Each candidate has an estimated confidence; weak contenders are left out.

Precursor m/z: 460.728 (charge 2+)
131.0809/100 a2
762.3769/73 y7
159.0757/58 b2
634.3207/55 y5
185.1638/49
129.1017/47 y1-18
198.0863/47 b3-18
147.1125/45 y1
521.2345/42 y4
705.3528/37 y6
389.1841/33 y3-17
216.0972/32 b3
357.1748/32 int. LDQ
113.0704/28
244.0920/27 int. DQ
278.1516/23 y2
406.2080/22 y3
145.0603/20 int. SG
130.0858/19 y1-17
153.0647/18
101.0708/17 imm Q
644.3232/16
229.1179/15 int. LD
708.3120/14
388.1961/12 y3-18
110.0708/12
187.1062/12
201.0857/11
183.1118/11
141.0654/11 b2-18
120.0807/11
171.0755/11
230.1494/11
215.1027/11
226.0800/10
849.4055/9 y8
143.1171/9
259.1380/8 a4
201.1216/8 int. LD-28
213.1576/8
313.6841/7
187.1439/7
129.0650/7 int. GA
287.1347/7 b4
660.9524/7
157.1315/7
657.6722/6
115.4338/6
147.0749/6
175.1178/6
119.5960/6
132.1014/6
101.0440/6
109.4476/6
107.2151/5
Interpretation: ASGALDQMK
Estimated probability: 0.99
PTMs: none | Elemental formula: C37H65N11O14S | Bond coverage: 8 of 8 | Observed mass: 919.441 Da | Cleavage: one end was not made by the enzyme

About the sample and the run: Digested with trypsin. MS instrument: Q Exactive. The peak lists were processed by MaxQuant, which moves fragments of known charge to their 1+ m/z.